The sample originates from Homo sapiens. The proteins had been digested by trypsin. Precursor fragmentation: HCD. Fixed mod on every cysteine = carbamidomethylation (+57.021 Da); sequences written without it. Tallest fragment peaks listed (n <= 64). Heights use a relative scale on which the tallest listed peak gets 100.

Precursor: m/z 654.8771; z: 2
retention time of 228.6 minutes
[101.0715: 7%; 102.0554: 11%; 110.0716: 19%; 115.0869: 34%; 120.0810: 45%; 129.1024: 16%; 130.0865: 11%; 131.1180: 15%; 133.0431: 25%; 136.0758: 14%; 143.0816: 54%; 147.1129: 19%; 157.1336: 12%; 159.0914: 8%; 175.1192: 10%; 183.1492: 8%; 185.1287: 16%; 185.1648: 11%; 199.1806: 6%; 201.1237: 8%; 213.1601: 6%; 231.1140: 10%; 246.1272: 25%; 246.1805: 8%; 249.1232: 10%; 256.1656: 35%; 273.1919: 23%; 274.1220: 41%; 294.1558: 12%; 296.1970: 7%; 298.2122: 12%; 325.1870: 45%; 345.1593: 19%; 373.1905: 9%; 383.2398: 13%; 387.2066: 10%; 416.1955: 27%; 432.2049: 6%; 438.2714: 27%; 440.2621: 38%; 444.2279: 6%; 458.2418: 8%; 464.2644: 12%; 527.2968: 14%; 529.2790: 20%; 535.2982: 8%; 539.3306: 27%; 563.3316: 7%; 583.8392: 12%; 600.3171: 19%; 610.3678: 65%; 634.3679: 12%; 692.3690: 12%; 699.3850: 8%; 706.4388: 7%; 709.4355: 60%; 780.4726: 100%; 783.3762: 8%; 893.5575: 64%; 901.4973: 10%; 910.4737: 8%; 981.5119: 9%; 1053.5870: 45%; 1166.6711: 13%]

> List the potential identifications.
  [Carbamyl]-VLCLAVAVGHVK (high, 99%)

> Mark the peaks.
110.07 (imm. H); 115.09 (a1); 129.10 (y1-H2O); 130.09 (y1-NH3); 133.04 (imm. C(cam)); 143.08 (b1); 147.11 (y1); 157.13 (LA-CO internal); 185.13 (LA internal); 246.13 (LC-CO internal); 246.18 (y2); 256.17 (b2); 274.12 (LC internal); 294.16 (VGH internal); 345.16 (CLA internal); 383.24 (y3); 387.21 (LCL internal); 416.20 (b3); 440.26 (y4); 444.23 (CLAV internal); 458.24 (LCLA internal); 527.30 (y10^2); 529.28 (b4); 539.33 (y5); 583.84 (y11^2); 600.32 (b5); 610.37 (y6); 699.39 (b6); 709.44 (y7); 780.47 (y8); 893.56 (y9); 1053.59 (y10); 1166.67 (y11)

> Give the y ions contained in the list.
y1, y2, y3, y4, y5, y6, y7, y8, y9, y10 and y11.

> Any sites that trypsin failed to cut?
It has none.

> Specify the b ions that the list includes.
b1, b2, b3, b4, b5 and b6.

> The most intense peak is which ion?
m/z 780.4726 = y8; the last 8 residues (AVAVGHVK), charge 1+.